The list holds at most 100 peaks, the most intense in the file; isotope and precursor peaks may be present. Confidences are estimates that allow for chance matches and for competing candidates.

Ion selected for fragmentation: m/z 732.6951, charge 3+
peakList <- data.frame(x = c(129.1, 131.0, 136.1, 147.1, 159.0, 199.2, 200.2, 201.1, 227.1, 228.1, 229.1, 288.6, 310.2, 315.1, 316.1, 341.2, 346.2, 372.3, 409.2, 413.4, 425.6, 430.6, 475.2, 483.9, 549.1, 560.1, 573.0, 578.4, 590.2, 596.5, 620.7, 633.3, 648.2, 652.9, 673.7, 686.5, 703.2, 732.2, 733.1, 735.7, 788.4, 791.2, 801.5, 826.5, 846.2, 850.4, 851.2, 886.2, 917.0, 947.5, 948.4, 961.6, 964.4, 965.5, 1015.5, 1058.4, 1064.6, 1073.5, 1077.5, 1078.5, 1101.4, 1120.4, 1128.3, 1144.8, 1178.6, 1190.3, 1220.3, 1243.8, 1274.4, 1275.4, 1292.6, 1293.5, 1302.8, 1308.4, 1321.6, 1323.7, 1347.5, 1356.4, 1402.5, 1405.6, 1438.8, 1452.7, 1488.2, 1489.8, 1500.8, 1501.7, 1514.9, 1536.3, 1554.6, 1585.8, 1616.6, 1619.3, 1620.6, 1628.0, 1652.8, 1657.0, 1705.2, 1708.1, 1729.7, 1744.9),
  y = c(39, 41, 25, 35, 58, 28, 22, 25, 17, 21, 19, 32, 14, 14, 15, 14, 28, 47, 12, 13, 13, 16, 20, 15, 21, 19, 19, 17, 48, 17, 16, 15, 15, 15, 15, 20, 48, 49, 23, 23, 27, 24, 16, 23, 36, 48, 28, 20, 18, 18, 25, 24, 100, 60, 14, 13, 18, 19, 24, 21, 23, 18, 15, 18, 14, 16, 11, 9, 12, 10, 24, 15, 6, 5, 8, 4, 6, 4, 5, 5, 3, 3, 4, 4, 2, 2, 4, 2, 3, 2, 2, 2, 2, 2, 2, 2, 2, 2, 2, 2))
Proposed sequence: SASSSEELINTLNFLDEAQK (0.99)
Modified residues: none
Chemical formula: C93H150N24O37
Mass error: +1.9 ppm
Intensity explained: 46%
Bonds covered: 13 of 19
Protein's organism: Mus musculus
Order not shown by the fragments: S1-A2, S3-E6, E7-L8, F14-L15
Assignments:
ion	m/z
y_8+	964.4
y_8+ iso1	965.5
b_2+	159.0
y_7+	850.4
y_6+ or y_12++	703.2
y_5+	590.2
a_2+	131.0
y_1-H2O+	129.1
y_1+	147.1
y_7+ iso1	851.2
y_3+	346.2
y_9+	1077.5
b_8+	791.2
b_18++	961.6
y_11+	1292.6
b_11-H2O+	1101.4
b_3-H2O+	228.1
y_9+ iso1	1078.5
b_6+	549.1
y_4+	475.2
b_11++	560.1
b_17-H2O++	917.0
y_11+ iso1	1293.5
b_13++	673.7
b_4-H2O+	315.1
y_10+	1178.6
y_12+	1405.6

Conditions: Organism: Mus musculus. Experimental condition: strain: Swiss; material: brain synaptic membrane fraction; time: postnatal day 15; extract: co-immunoprecipitation, on-bead tryptic digest. Peptides were generated by digestion with trypsin. Instrument: Orbitrap Fusion, HCD. Fragment masses are of low resolution, good to about 0.5 m/z.